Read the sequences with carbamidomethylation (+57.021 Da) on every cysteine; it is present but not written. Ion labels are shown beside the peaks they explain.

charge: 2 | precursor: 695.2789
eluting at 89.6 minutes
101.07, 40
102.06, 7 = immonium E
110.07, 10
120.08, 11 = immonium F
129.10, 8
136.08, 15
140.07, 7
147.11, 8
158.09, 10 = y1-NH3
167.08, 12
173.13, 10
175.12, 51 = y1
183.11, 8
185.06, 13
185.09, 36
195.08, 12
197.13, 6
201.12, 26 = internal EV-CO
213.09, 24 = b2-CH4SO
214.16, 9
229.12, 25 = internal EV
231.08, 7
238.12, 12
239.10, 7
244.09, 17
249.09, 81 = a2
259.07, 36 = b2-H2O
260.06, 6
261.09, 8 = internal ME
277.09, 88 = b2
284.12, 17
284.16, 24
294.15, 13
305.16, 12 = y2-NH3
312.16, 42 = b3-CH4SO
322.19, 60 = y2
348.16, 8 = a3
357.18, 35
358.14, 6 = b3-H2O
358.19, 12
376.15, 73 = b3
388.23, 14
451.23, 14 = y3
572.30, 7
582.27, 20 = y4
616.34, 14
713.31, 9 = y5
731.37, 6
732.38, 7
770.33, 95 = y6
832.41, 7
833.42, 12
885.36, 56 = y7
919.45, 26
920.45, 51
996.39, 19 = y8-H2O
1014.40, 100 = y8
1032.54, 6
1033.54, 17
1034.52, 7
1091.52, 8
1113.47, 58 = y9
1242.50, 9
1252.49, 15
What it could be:
1) M(ox)EVEDGMMEFR [confident, 99%]
Modifications: oxidation on M1
Elemental formula: C56H88N14O21S3
Mass error: +1.6 ppm
Cleavages seen: 9 of 10
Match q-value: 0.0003
Protein's organism: Caenorhabditis elegans
Neutral mass: 1388.543 Da

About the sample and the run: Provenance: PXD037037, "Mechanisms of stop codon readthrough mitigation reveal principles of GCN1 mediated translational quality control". Species in the dataset: Caenorhabditis elegans and Homo sapiens. The protein sample was treated with trypsin for digestion. Recorded with HCD fragmentation (instrument: Q Exactive HF).